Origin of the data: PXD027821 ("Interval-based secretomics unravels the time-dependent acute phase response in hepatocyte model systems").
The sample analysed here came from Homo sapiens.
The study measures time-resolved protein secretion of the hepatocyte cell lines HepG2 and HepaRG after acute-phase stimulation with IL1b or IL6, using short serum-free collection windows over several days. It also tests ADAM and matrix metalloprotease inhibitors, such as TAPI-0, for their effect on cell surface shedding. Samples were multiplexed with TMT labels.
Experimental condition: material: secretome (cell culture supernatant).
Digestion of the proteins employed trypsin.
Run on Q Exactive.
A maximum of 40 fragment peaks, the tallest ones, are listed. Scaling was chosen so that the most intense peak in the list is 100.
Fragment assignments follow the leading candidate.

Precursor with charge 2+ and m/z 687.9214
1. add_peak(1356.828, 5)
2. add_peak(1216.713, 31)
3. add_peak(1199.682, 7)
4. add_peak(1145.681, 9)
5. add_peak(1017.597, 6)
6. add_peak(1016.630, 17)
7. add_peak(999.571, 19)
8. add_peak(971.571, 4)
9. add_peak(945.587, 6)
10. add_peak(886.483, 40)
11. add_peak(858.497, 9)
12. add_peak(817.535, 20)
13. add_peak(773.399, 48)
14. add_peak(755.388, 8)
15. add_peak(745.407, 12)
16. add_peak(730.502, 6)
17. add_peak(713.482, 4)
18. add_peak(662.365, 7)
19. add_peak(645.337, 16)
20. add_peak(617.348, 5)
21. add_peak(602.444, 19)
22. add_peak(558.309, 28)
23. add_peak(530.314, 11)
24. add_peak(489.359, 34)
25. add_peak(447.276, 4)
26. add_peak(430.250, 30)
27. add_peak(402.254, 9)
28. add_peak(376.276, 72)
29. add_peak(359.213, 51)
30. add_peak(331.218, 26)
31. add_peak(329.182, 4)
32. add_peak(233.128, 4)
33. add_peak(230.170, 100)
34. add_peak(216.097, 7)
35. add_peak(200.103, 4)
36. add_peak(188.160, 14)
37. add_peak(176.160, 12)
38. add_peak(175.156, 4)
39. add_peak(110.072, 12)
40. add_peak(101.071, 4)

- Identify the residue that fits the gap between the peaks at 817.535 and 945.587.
  The step is 128.052; glutamine (Q) has residue mass 128.059 and matches it.

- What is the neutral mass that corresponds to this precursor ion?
  1373.828 Da, the result of (m/z minus 1.00728) times 2.

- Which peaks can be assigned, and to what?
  {"y1+": 376.276, "y2+": 489.359, "y3+": 602.444, "y4+": 730.502, "y5+": 817.535, "y6+": 945.587, "y7+": 1016.630, "b1+": 359.213, "b2+": 430.250, "b3+": 558.309, "b4+": 645.337, "b5+": 773.399, "b6+": 886.483, "b7+": 999.571, "y4-NH3+": 713.482, "b5-H2O+": 755.388, "a1+": 331.218, "a2+": 402.254, "a3+": 530.314, "a4+": 617.348, "a5+": 745.407, "a7+": 971.571, "internal AQ": 200.103, "internal QS": 216.097, "internal SQL": 329.182, "imm Q": 101.071, "cleaved tag": 230.170}

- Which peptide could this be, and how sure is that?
    (+229.16)-EAQSQLIK(+229.16) [very strong]

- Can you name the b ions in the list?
  b1, b2, b3, b4, b5, b6 and b7.

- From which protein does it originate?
  DnaJ homolog subfamily C member 3 (DNAJC3, Q13217), residues 143 to 150.

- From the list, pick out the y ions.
  y1, y2, y3, y4, y5, y6 and y7.

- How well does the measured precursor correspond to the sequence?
  m/z (calc) = 687.9215; error = -0.1 ppm.